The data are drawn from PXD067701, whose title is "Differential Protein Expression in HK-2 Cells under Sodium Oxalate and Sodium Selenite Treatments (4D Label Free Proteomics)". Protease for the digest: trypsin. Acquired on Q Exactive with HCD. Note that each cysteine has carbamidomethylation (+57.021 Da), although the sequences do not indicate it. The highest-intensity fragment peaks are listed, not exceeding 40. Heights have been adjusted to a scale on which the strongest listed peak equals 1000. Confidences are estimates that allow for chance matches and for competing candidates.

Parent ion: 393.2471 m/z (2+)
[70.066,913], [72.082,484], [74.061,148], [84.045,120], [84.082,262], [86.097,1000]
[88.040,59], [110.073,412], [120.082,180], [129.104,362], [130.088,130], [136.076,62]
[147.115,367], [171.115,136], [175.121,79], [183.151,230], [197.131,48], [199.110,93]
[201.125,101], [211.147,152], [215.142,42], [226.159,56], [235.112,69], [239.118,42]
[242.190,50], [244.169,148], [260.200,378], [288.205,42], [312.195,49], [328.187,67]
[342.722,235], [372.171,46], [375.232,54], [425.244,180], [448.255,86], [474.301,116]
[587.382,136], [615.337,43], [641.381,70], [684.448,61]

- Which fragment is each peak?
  {"147.115": "y1", "260.200": "y2", "474.301": "y4", "587.382": "y5", "342.722": "y6 2+", "199.110": "b2", "312.195": "b3", "129.104": "y1-H2O", "130.088": "y1-NH3", "242.190": "y2-H2O", "74.061": "a1", "171.115": "a2", "183.151": "PL-CO internal", "211.147": "PL internal", "425.244": "PLDV internal", "70.066": "Imm-P", "72.082": "Imm-V", "84.082": "Imm-K-NH3", "86.097": "Imm-L/I", "88.040": "Imm-D"}

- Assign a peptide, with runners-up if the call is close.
  TPLDVIK (prob. 0.90); else TPLDVLK (prob. 0.05)

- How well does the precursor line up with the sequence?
  +13.0 ppm, based on a calculated m/z of 393.2420.